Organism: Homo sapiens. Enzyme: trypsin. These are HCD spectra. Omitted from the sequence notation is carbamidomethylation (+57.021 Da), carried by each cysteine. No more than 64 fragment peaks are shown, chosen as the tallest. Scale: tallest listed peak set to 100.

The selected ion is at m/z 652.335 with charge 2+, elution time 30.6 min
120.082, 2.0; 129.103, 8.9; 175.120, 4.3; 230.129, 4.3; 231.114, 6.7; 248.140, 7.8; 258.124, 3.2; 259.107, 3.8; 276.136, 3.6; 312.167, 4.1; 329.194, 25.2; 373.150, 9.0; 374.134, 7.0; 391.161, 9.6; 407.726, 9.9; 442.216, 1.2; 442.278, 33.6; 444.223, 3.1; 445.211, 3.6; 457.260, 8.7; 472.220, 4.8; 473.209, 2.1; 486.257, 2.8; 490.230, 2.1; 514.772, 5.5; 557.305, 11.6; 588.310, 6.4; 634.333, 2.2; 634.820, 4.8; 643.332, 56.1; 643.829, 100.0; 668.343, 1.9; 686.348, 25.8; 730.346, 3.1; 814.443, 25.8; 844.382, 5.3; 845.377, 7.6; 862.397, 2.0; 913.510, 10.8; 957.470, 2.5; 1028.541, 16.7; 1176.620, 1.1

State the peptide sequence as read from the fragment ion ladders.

Precursor at m/z 652.335 and 2+, hence neutral mass 1302.655 Da.

In the y series, reading runs from the C-terminus and begins at water plus a proton (19.018):
y1 175.120: +156.102 = R
y3 329.194: +154.074 = a gap consistent with G + P
y4 442.278: +113.084 = L/I
y5 557.305: +115.027 = D
y6 686.348: +129.043 = E
y7 814.443: +128.095 = K
y8 913.510: +99.067 = V
y9 1028.541: +115.031 = D
What is left from the last y ion to MH+: 275.12 = a gap consistent with F + Q, or K + M(+15.99)

b ladder as read from the N-terminus, with a proton (1.007) as the base:
b2 276.136: +275.129 = a gap consistent with F + Q, or K + M(+15.99)
b3 391.161: +115.025 = D
b4 490.230: +99.069 = V
b(n) 862.397: +372.167 = a mass that would fit W + W

That gives (275.129 Da)DVKEDL(154.074 Da)R; these steps do not settle the rest. Mass does not tell L from I, so L stands for either.

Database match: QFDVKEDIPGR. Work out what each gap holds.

QF accounts for the 275.129 gap (calc. 275.127).
PG accounts for the 154.074 gap (calc. 154.074).
Calculated mass 1302.657 Da; observed 1302.655 Da.

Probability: 0.99
Peaks accounted for:
y1	175.120
y3	329.194
y4	442.278
y5	557.305
y6	686.348
y7	814.443
y7(2+)	407.726
y8	913.510
y8(2+)	457.260
y9	1028.541
y9(2+)	514.772
y10(2+)	588.310
b2	276.136
b3	391.161
b4	490.230
b7	862.397
y3-NH3	312.167
y6-H2O	668.343
b2-H2O	258.124
b2-NH3	259.107
b3-H2O	373.150
b3-NH3	374.134
b4-H2O	472.220
b4-NH3	473.209
b6-NH3	730.346
b7-H2O	844.382
b7-NH3	845.377
b8-H2O	957.470
a2	248.140
precursor-H2O(2+)	643.332
precursor-NH3(2+)	643.829
internal KEDI	486.257
immonium F	120.082